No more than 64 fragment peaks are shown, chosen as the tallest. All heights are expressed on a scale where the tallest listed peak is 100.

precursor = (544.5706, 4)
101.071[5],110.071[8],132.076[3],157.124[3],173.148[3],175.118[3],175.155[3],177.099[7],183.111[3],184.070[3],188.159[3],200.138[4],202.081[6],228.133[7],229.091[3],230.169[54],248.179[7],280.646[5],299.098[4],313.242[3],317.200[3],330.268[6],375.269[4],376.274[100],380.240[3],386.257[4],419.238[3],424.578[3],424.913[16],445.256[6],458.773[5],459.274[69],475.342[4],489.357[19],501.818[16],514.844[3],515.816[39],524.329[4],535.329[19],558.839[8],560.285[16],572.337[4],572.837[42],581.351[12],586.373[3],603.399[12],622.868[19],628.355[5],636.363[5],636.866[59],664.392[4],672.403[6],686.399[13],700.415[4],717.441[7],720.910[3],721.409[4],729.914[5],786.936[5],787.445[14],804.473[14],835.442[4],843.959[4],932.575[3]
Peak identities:
| m/z | ion |
|---|---|
| 376.27 | y1 |
| 459.27 | b4^2 |
| 636.87 | b7^2 |
| 230.17 | whole tag |
| 572.84 | b6^2 |
| 515.82 | b5^2 |
| 489.36 | y2 |
| 560.29 | b3 |
| 804.47 | y5 |
| 787.45 | y5-NH3 |
| 686.40 | b8^2 |
| 603.40 | y3 |
| 228.13 | internal LN |
| 717.44 | y4 |
| 202.08 | internal SN |
| 445.26 | b2 |
| 729.91 | b9^2 |
| 101.07 | Imm-Q |
| 786.94 | b10^2 |
| 628.36 | b7-NH3^2 |
| 721.41 | b9-NH3^2 |
| 700.42 | y4-NH3 |
| 835.44 | b11-NH3^2 |
| 843.96 | b11^2 |
| 200.14 | internal LN-CO |
| 586.37 | y3-NH3 |
| 720.91 | b9-H2O^2 |
| 317.20 | b1 |
| 184.07 | internal SN-H2O |
| 229.09 | internal NN |
Possible identities:
1) (+229.16)-SQDK(+229.16)LNQVSNNIK(+229.16) 99%
Calculated monoisotopic mass: 2174.2628 Da
Precursor error: -4.3 ppm
Intensity explained: 72%
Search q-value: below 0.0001
Source protein: Very-long-chain 3-oxoacyl-CoA reductase (Hsd17b12, O70503)
Protein's organism: Mus musculus

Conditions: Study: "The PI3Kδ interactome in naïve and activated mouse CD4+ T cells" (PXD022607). Material from Mus musculus was analysed. Recorded for this sample: material: CD4+ T cell blasts; extract: streptavidin affinity purification; mixed: p110δ-AviTag vs control pull-down, unstimulated vs TCR-stimulated. Digestion was done with trypsin. MS/MS on Q Exactive Plus, fragmentation by HCD.